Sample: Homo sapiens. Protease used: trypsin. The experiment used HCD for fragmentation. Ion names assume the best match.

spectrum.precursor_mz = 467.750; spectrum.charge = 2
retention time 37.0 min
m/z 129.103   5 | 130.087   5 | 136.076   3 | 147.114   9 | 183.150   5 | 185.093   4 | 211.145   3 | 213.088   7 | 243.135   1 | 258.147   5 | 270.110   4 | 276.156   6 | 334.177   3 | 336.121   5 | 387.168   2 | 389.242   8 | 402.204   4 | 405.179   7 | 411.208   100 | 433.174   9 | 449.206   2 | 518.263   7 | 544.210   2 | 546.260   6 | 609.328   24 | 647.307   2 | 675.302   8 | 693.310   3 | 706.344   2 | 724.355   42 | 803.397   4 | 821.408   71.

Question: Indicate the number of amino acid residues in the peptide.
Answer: 8 residues.

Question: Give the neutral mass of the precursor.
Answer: 933.485 Da, from (m/z − 1.00728) × 2.

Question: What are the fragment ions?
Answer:
mz,ion
411.208,y7++
821.408,y7+
724.355,y6+
609.328,y5+
433.174,internal-PDGY
147.114,y1+
389.242,y3+
675.302,internal-PDGYLE
213.088,internal-PD
518.263,a5+
546.260,b5+
276.156,y2+
258.147,y2-H2O+
129.103,y1-H2O+
336.121,internal-DGY
183.150,a2+
130.087,y1-NH3+
402.204,y7-H2O++
803.397,y7-H2O+
185.093,internal-PD-CO
270.110,internal-PDG
136.076,imm Y
211.145,b2+
334.177,internal-GYL
449.206,internal-DGYL
706.344,y6-H2O+
243.135,internal-LE

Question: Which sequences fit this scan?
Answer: IPDGYLEK
Assignment confidence: 99%

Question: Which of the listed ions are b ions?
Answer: b2 and b5.

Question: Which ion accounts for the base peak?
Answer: The ion y7++ gives the peak at m/z 411.208; it corresponds to the last 7 residues (PDGYLEK), charge 2+.